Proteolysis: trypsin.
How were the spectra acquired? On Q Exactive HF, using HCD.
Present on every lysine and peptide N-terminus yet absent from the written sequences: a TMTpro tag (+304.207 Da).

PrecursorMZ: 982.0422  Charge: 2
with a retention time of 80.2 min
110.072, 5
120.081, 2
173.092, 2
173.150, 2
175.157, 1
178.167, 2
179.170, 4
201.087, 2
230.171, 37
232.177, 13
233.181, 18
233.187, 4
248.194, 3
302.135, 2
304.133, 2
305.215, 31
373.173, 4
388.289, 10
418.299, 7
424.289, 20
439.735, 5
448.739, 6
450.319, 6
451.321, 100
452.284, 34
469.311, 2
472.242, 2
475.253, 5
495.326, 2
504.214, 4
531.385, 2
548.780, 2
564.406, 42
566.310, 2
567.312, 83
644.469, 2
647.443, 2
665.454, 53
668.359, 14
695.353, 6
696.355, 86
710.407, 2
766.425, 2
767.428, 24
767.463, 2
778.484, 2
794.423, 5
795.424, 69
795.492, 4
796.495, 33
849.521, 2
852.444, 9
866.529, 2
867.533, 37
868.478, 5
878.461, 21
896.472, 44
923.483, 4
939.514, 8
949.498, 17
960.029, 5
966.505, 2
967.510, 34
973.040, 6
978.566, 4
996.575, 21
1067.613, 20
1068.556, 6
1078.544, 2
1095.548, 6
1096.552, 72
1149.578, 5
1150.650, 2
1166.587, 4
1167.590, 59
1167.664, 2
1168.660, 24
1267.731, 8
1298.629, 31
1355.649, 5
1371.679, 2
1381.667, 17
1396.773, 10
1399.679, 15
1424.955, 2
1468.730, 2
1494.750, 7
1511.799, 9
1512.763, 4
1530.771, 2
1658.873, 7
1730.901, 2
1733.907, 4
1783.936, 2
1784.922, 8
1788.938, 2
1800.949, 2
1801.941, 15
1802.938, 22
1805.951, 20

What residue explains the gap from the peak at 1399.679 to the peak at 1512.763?
The difference is 113.084, which corresponds to leucine or isoleucine (L/I), residue mass 113.084.

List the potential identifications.
FDEVTAEAMTLK [99%]

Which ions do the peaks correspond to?
immonium F 120.08; int TA 173.09; int AE 201.09; int TAE 302.14; int AMT 304.13; tag ion 305.22; int TAEA 373.17; a1 424.29; y1 451.32; b1 452.28; y2 564.41; b2 567.31; y3-H2O 647.44; y3 665.45; a3 668.36; b3 696.36; a4 767.43; y4-H2O 778.48; b4 795.42; y4 796.50; y5-H2O 849.52; y5 867.53; a5 868.48; b5-H2O 878.46; b5 896.47; a6 939.51; b6-H2O 949.50; b6 967.51; precursor-H2O^2 973.04; y6-H2O 978.57; y6 996.58; y7 1067.61; a7 1068.56; b7-H2O 1078.54; b7 1096.55; b8-H2O 1149.58; y8-H2O 1150.65; b8 1167.59; y8 1168.66; y9 1267.73; b9 1298.63; a10 1371.68; b10-H2O 1381.67; y10 1396.77; b10 1399.68; b11-H2O 1494.75; y11 1511.80; b11 1512.76